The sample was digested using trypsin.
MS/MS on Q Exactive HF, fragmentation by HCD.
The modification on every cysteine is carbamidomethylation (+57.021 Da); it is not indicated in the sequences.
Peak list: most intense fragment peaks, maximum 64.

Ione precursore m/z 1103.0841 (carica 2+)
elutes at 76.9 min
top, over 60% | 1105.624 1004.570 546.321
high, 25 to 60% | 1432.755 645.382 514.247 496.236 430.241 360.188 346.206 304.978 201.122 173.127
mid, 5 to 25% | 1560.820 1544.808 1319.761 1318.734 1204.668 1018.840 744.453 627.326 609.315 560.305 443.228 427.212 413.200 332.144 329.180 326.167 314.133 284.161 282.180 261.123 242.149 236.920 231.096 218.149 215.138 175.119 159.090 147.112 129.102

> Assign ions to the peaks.
1004.570 (y9+) | 1105.624 (y10+) | 546.321 (y5+) | 645.382 (y6+) | 514.247 (b5-H2O+) | 1432.755 (y13+) | 201.122 (b2+) | 173.127 (a2+) | 346.206 (y3+) | 360.188 (int(PYV)) | 314.133 (int(TET-H2O)) | 329.180 (y3-NH3+) | 744.453 (y7+) | 332.144 (int(TET)) | 284.161 (b3-H2O+) | 1204.668 (y11+) | 231.096 (int(TE)) | 1318.734 (y12+) | 129.102 (y1-H2O+) | 627.326 (b6-H2O+) | 1560.820 (y14+) | 413.200 (b4-H2O+) | 218.149 (y2+) | 215.138 (int(LT)) | 242.149 (int(LQ)) | 147.112 (y1+) | 261.123 (int(PY))

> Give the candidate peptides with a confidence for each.
SLTETLQNNVTPYVVSLQAK (99%)

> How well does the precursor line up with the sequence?
A theoretical m/z of 1103.0917 puts the error at -6.9 ppm.

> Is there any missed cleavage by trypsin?
No, none.